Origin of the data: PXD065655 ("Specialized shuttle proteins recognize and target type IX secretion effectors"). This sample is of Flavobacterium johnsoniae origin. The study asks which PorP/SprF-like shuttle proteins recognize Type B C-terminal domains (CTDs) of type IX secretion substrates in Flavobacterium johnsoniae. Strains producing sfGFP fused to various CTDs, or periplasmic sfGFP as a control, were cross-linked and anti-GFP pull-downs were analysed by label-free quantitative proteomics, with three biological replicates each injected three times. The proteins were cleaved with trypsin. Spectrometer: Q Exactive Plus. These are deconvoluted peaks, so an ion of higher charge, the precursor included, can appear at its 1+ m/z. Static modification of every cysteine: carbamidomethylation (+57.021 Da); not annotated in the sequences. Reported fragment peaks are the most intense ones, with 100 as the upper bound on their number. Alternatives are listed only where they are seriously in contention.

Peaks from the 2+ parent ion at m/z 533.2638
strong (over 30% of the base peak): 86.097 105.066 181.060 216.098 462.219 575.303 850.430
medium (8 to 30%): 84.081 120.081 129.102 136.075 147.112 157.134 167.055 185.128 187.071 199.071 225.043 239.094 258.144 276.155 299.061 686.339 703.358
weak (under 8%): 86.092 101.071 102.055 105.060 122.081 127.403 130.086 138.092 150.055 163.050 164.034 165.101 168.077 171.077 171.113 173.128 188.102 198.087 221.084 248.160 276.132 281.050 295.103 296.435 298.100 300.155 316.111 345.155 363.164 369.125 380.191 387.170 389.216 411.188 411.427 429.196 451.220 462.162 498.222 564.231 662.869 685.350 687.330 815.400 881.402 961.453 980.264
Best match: SQFQIGEEK
Confidence: near certain, 99%
Modified residues: none
Theoretical neutral mass: 1064.5138 Da
Precursor mass error: -0.7 ppm
Matched intensity: 64%
Backbone bonds with an ion: 6 of 8
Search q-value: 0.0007
Protein match: Secreted protein (SAMN05444388_105122, A0A1M7BS71)
Protein positions: 72-80
Species: Flavobacterium johnsoniae
Neutral mass: 1064.513 Da
Order taken from the database: S1-Q2, G6-E7
Matched peaks: y1+ (147.112), y2+ (276.155), y4+ (462.219), y5+ (575.303), y6+ (703.358), y7+ (850.430), b2+ (216.098), b3+ (363.164), y1-H2O+ (129.102), y1-NH3+ (130.086), y2-H2O+ (258.144), y6-H2O+ (685.350), y6-NH3+ (686.339), y8-NH3+ (961.453), b2-H2O+ (198.087), b2-NH3+ (199.071), b3-H2O+ (345.155), a2+ (188.102), internal IG (171.113), internal GE (187.071), internal QF (276.132), internal GEE-H2O (298.100), internal IGE (300.155), internal GEE (316.111), internal FQI (389.216), internal IGEE (429.196), immonium K-NH3 (84.081), immonium L/I (86.097), immonium Q (101.071), immonium E (102.055), immonium F (120.081)